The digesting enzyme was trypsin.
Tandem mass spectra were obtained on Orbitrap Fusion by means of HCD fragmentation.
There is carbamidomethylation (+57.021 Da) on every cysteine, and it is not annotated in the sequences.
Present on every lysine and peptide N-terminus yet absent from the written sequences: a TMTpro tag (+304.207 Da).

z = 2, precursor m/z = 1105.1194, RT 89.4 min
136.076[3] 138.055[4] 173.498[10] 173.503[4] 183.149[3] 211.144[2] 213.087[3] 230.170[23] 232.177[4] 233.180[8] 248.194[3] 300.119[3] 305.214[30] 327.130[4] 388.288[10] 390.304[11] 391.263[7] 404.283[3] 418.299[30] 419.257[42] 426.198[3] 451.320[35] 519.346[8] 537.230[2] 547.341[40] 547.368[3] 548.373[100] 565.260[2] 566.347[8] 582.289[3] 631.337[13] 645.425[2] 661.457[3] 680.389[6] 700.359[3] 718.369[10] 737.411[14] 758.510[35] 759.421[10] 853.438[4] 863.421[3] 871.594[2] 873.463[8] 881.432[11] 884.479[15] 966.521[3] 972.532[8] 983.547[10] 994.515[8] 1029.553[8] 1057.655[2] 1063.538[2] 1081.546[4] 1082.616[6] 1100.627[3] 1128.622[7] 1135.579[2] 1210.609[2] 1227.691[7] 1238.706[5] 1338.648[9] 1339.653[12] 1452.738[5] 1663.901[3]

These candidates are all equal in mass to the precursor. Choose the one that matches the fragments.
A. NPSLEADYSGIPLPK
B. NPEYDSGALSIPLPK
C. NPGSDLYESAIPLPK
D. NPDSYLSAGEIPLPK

Final answer: D, NPDSYLSAGEIPLPK. Matched ions (b and y): 7 for A, 7 for B, 7 for C and 13 for D.

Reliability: high
Identified fragments:
136.076 → Imm-Y
183.149 → int. IP-28
211.144 → int. IP
213.087 → int. PD
300.119 → int. PDS
305.214 → intact tag
391.263 → a1
419.257 → b1
451.320 → y1
548.373 → y2
631.337 → b3
661.457 → y3
700.359 → b4-18
718.369 → b4
758.510 → y4
853.438 → a5
863.421 → b5-18
871.594 → y5
881.432 → b5
966.521 → a6
994.515 → b6
1057.655 → y7
1063.538 → b7-18
1081.546 → b7
1338.648 → b10
1339.653 → b10 M+1